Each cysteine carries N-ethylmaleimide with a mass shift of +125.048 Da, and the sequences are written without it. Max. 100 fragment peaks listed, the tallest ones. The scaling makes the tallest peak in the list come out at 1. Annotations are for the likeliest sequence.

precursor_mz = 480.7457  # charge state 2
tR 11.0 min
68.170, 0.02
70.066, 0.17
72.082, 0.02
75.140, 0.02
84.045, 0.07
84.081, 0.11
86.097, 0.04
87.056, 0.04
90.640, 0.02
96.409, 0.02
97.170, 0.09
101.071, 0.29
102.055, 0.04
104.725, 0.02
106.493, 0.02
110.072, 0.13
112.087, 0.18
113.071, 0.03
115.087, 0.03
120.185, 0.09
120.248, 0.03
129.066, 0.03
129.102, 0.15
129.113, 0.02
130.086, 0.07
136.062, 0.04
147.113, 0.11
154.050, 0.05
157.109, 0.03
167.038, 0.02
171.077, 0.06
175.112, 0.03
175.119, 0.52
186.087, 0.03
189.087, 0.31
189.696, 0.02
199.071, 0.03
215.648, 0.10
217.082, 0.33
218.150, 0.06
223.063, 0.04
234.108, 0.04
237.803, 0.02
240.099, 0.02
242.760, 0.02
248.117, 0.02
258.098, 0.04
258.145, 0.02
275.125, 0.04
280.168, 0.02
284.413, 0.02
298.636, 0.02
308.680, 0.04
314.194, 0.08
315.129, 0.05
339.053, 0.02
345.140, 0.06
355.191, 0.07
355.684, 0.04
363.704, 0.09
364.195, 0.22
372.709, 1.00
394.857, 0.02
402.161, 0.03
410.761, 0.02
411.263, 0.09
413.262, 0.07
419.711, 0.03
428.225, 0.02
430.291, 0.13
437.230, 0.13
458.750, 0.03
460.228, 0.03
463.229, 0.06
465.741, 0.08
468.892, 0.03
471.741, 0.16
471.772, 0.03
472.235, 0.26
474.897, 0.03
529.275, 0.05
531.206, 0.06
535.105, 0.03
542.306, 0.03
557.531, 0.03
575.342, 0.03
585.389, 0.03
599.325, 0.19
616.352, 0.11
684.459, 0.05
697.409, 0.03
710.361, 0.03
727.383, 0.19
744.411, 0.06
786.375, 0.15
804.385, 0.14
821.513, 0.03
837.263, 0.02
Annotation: y1 +R 175.119, y3 +VR 430.291, y4²⁺ +E 280.168, y5 +G 616.352, y5²⁺ 308.680, y6 +Q 744.411, y6²⁺ 372.709, y7²⁺ +E 437.230, b2 +SE 217.082, b3 +Q 345.140, b4 +G 402.161, b5 +E 531.206, b7 +VR 786.375, y1-H2O 157.109, y2-NH3 314.194, y3-NH3 413.262, y4-NH3 542.306, y5-NH3 599.325, y6-NH3 727.383, y6-H2O²⁺ 363.704, y6-NH3²⁺ 364.195, y7-H2O²⁺ 428.225, b2-H2O 199.071, a2 189.087, precursor-H2O²⁺ 471.741, precursor-NH3²⁺ 472.235, int QG 186.087, int EQG 315.129, immonium V 72.082, immonium E-H2O 84.045, immonium Q 101.071, immonium E 102.055, immonium R-NH3 112.087, immonium R 129.113
Likeliest peptide: SEQGEVRR
Match confidence: 0.99
Other candidates: none
Modifications: none; Formula: C37H65N15O15; Share of listed intensity explained: 63%

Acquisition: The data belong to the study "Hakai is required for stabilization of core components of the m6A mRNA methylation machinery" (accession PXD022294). Sample origin: Drosophila melanogaster. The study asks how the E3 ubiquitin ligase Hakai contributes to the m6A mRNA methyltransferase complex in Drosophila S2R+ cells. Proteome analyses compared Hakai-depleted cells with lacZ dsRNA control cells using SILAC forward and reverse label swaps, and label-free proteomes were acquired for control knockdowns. Recorded for this sample: strain: S2R+; material: cells; genotype: control knockdown (lacZ dsRNA). Peptides were generated by digestion with trypsin. These are HCD spectra acquired on Q Exactive Plus.